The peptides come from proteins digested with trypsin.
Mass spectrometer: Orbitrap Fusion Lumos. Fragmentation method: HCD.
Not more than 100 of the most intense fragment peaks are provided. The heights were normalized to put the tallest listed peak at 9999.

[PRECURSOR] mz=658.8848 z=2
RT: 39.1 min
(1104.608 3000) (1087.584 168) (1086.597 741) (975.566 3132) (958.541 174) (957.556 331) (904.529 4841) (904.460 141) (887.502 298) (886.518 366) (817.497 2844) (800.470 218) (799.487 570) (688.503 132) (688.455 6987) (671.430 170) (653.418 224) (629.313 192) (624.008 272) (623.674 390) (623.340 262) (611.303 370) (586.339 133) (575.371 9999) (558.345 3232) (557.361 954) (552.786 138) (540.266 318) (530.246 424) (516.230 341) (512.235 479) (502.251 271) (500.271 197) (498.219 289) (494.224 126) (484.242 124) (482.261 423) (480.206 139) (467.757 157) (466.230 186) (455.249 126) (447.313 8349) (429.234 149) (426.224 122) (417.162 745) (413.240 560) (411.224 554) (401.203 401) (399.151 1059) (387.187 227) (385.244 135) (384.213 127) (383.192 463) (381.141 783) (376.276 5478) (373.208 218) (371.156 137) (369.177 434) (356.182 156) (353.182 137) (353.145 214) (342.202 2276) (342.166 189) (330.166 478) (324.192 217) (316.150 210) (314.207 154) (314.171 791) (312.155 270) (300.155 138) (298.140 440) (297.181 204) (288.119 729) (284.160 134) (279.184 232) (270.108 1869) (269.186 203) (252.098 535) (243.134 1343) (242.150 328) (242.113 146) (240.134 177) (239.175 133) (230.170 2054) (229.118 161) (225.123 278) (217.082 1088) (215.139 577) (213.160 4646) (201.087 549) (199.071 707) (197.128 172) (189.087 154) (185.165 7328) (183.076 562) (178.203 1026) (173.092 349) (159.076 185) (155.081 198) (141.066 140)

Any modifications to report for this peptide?
Yes, specifically a TMT 6/10/11-plex tag on K10.

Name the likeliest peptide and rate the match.
VIEASEIQAK(tmt) (confidence 0.99)

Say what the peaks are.
376.276 y1, 447.313 y2, 575.371 y3, 688.455 y4, 817.497 y5, 904.529 y6, 975.566 y7, 1104.608 y8, 213.160 b2, 342.202 b3, 413.240 b4, 500.271 b5, 629.313 b6, 557.361 y3-H2O, 558.345 y3-NH3, 671.430 y4-NH3, 799.487 y5-H2O, 800.470 y5-NH3, 886.518 y6-H2O, 887.502 y6-NH3, 957.556 y7-H2O, 958.541 y7-NH3, 1086.597 y8-H2O, 1087.584 y8-NH3, 324.192 b3-H2O, 482.261 b5-H2O, 611.303 b6-H2O, 185.165 a2, 314.207 a3, 385.244 a4, 141.066 internal AS-H2O, 159.076 internal AS, 173.092 internal EA-CO, 183.076 internal EA-H2O, 189.087 internal SE-CO, 199.071 internal SE-H2O, 201.087 internal EA, 215.139 internal IE-CO, 217.082 internal SE, 225.123 internal IE-H2O, 242.150 internal IQ, 243.134 internal IE, 270.108 internal EAS-H2O, 288.119 internal EAS, 312.155 internal SEI-H2O, 314.171 internal IEA, 330.166 internal SEI, 401.203 internal IEAS, 417.162 internal EASE, 230.170 tag ion